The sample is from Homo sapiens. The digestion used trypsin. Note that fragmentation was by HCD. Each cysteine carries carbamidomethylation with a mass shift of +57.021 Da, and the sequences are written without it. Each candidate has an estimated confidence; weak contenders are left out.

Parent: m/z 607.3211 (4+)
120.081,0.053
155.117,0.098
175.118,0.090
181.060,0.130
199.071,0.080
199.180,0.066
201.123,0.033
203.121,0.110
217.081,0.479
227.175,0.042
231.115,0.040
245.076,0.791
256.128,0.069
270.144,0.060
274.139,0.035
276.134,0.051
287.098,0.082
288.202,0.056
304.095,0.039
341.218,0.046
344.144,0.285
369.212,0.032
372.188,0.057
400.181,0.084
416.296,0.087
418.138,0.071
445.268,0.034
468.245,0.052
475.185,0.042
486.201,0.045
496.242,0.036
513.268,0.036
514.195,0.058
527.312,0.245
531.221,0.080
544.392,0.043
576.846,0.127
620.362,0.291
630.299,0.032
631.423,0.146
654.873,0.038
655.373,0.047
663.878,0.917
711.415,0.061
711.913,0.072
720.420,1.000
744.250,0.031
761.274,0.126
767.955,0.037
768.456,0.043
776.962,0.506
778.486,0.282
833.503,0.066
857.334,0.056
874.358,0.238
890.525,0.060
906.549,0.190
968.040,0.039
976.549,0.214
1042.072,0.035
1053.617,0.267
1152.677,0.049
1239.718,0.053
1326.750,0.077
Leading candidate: DEVMGDNLLLSSVFQFSKKIR (0.99)
Modified residues: none
Calculated monoisotopic mass: 2425.2675 Da
Error: -5.0 ppm
Bond coverage: 18 of 20
Observed mass: 2425.255 Da
Residues whose order the peaks leave open: D1-E2, G5-D6
Annotation:
720.420 y12(2+)
663.878 y11(2+)
245.076 b2
776.962 y13(2+)
217.081 a2
620.362 y10(2+)
344.144 b3
778.486 y6
1053.617 y8
527.312 y8(2+)
874.358 b8
976.549 y17(2+)
906.549 y7
631.423 y5
576.846 y9(2+)
761.274 b7
203.121 int VM-28
175.118 y1
416.296 y3
400.181 int GDNL
287.098 int GDN
1326.750 y11
711.913 y12-17(2+)
418.138 int MGDN
256.128 int SSV-18
199.180 int LL-28
833.503 y14(2+)
711.415 y12-18(2+)
890.525 y15(2+)
514.195 b5-18
857.334 b8-17
288.202 y2
120.081 immonium F
1239.718 y10
276.134 int FQ
1152.677 y9
655.373 y11-18(2+) iso1
341.218 int NLL
768.456 y13-18(2+) iso1
544.392 y4
227.175 int LL
475.185 b4
231.115 int VM
304.095 int MGD
968.040 y17-17(2+)
654.873 y11-18(2+)
767.955 y13-18(2+)
274.139 int SSV
1042.072 y18(2+)
445.268 y7-17(2+)
201.123 int LS
744.250 b7-17